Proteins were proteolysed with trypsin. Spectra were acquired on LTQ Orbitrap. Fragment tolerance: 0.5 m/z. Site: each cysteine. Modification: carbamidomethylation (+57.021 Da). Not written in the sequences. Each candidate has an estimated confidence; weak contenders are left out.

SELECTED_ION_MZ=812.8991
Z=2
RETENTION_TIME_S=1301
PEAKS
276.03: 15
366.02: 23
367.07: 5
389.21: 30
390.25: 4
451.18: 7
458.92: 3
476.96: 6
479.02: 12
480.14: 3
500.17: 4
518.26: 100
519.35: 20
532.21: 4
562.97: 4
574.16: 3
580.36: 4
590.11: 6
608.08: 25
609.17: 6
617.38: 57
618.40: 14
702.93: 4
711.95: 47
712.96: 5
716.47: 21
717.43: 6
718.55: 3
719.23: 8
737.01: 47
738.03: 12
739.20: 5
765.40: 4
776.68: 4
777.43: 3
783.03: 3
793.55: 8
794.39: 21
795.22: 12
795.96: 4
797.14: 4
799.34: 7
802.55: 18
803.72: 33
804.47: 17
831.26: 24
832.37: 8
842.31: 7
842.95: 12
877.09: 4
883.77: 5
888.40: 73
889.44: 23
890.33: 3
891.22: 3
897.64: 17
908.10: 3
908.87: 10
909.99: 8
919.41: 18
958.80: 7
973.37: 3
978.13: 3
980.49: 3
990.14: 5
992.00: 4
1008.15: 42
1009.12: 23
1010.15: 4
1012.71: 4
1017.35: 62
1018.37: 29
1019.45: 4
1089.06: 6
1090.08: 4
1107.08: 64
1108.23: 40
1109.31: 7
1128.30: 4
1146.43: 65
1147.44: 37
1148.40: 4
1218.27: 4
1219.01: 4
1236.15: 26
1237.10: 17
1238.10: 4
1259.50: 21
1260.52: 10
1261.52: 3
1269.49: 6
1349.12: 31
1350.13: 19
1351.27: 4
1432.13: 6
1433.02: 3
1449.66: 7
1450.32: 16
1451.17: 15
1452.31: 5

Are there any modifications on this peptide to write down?
No modification to report.

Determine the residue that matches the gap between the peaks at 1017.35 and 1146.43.
A gap of 129.08 fits glutamate (E), residue mass 129.04.

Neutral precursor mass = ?
That works out to 1623.784 Da: (m/z − 1.00728) × 2.

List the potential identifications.
MAYLEEGDVVELTR
Reliability: confident, 99%

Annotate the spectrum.
y2 276.03
b3 366.02
b3 iso1 367.07
y3 389.21
y3 iso1 390.25
a4 451.18
b4 479.02
b4 iso1 480.14
y4 518.26
y4 iso1 519.35
b5-H2O 590.11
b5 608.08
b5 iso1 609.17
y5 617.38
y5 iso1 618.40
y12^2+ 711.95
y6 716.47
y6 iso1 717.43
b6-H2O 719.23
b6 737.01
b6 iso1 738.03
b7 794.39
b7 iso1 795.22
prec-H2O^2+ 803.72
y7 831.26
y7 iso1 832.37
y8 888.40
y8 iso1 889.44
b8-H2O 891.22
b9 1008.15
b9 iso1 1009.12
y9 1017.35
y9 iso1 1018.37
y10 1146.43
y10 iso1 1147.44
b11-H2O 1218.27
y11 1259.50
y11 iso1 1260.52
b13 1450.32
b13 iso1 1451.17

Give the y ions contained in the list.
y2, y3, y4, y5, y6, y7, y8, y9, y10, y11 and y12.